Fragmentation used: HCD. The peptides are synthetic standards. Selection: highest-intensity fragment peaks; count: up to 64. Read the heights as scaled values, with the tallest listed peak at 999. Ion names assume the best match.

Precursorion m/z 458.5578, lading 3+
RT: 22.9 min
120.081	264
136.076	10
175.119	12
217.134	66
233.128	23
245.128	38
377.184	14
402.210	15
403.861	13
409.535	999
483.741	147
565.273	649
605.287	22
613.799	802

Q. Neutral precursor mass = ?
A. Neutral mass = 3 × (m/z − 1.00728) = 1372.652 Da.

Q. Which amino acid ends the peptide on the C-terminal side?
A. Residue: arginine (R).

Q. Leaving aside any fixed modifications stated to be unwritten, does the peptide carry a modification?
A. No.

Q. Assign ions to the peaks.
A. 120.081 [immonium F] | 136.076 [immonium Y] | 175.119 [y1] | 217.134 [a2] | 245.128 [b2] | 377.184 [y8+++] | 402.210 [y6++] | 409.535 [y9+++] | 483.741 [y7++] | 565.273 [y8++] | 605.287 [y9-NH3++] | 613.799 [y9++]

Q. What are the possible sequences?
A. FPYYRENTQR, 99%